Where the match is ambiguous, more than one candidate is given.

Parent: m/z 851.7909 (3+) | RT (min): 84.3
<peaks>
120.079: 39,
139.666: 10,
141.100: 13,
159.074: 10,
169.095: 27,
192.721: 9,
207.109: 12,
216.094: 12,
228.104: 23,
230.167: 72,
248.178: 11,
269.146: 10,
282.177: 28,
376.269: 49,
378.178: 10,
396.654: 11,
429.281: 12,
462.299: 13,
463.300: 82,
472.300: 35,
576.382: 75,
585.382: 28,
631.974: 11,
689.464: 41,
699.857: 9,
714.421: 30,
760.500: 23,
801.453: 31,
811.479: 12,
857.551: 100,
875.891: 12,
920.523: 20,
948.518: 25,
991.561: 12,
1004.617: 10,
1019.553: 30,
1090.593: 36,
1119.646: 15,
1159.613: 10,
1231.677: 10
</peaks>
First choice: NK[TMT6plex]IESFAASQEDFPALLSK[TMT6plex]
P(correct): 99%
Formula: C110[13C]8H187N25[15N]2O35
Bonds covered: 15 of 18
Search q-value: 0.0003
Precursor neutral mass: 2552.351 Da
Peak assignments: y1 +K[TMT6plex] 376.269 | y2 +S 463.300 | y3 +L 576.382 | y4 +L 689.464 | y5 +A 760.500 | y6 +P 857.551 | y6^2 429.281 | y7 +F 1004.617 | y8 +D 1119.646 | b2 +NK[TMT6plex] 472.300 | b3 +I 585.382 | b4 +E 714.421 | b5 +S 801.453 | b6 +F 948.518 | b7 +A 1019.553 | b8 +A 1090.593 | b9-18 1159.613 | a6 920.523 | a7 991.561 | internal PA-28 141.100 | internal AS 159.074 | internal PA 169.095 | internal SQ 216.094 | internal PAL 282.177 | imm. F 120.079 | tag ion 230.167

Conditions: organism=Mus musculus. Sample details: run type: fraction series; material: striatum; mixed conditions: vehicle + L-dopa and sitagliptin + L-dopa; fraction: fraction 05. The digestion used trypsin. Instrument and fragmentation method: Orbitrap Exploris 240, HCD.